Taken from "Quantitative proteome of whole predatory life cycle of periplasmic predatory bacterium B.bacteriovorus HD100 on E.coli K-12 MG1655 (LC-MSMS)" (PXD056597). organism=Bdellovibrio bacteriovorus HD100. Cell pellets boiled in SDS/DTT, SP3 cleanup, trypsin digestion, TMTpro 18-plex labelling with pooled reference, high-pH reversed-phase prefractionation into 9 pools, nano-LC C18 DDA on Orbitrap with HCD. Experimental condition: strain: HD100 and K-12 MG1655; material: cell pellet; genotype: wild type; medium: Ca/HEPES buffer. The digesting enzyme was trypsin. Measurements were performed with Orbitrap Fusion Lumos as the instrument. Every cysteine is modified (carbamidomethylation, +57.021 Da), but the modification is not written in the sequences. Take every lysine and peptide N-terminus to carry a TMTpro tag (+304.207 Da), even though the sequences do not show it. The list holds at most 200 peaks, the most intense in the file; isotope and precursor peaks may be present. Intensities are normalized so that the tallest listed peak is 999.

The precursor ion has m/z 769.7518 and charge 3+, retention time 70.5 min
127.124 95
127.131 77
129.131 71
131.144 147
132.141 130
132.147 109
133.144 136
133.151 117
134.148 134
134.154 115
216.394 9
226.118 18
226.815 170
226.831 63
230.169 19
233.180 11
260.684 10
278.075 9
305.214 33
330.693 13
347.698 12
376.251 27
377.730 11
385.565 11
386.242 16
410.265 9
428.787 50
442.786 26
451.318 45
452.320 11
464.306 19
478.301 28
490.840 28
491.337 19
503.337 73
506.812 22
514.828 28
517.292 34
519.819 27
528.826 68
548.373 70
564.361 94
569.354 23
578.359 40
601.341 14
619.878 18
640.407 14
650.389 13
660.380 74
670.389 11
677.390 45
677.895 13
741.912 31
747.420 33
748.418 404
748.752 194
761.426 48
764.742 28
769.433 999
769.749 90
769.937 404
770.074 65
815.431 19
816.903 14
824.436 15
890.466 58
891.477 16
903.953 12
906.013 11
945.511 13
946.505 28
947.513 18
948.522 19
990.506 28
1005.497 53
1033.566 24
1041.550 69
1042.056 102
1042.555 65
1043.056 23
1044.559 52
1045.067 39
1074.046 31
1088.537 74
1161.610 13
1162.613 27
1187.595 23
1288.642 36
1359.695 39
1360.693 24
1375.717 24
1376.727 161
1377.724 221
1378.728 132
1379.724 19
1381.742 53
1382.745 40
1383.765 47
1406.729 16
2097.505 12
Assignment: RPVNIATVM[Oxidation]DETPQLFR
Confidence: firm
PTMs: oxidation on M9; Theoretical neutral mass: 2306.2377 Da; Explained intensity: 39%; Precursor neutral mass: 2306.234 Da; Order taken from the database: R1-N4, P13-R17
What each peak is:
tag reporter: 127.124
tag reporter: 127.131
tag reporter: 129.131
tag reporter: 131.144
tag reporter: 132.141
tag reporter: 132.147
tag reporter: 133.144
tag reporter: 133.151
tag reporter: 134.148
tag reporter: 134.154
tag ion: 305.214
y5(2+): 330.693
b4-17(2+): 377.730
b4(2+): 386.242
b5(2+): 442.786
b6(2+): 478.301
b7-18(2+): 519.819
b7(2+): 528.826
b8-18(2+): 569.354
b8(2+): 578.359
b3-17: 640.407
y5: 660.380
precursor-64(3+): 748.418
precursor-64(3+) M+1: 748.752
y6: 761.426
precursor(3+): 769.749
b12-18(2+): 815.431
y14-18(2+): 816.903
b12(2+): 824.436
y7: 890.466
y8: 1005.497
y9-64: 1088.537
y10-64: 1187.595
y11-64: 1288.642